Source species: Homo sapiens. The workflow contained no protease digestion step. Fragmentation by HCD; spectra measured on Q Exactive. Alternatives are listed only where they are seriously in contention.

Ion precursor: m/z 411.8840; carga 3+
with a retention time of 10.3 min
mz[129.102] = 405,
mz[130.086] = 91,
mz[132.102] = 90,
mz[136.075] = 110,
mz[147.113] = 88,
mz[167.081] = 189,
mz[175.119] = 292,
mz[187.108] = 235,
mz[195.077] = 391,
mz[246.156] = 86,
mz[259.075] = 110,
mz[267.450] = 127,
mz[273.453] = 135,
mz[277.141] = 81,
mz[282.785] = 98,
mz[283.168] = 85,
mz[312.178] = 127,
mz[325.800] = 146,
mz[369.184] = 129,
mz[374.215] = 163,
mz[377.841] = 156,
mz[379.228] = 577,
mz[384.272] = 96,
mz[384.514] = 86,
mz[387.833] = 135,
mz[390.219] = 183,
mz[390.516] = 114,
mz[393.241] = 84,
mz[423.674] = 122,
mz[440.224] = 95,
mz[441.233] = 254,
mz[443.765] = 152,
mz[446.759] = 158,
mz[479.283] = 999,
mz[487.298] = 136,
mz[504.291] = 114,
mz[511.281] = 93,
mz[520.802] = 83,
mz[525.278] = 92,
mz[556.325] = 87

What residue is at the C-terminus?
Arginine, symbol R.

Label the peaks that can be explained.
[(175.119, "y1"), (246.156, "y2"), (374.215, "y3"), (487.298, "y4"), (393.241, "y7^2"), (443.765, "y8^2"), (479.283, "y9^2"), (259.075, "b2-18")]

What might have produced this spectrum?
EM[Oxidation]ATRAALQAR - 99%

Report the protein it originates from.
Transforming protein RhoA (RHOA, P61586), residues 172 to 182.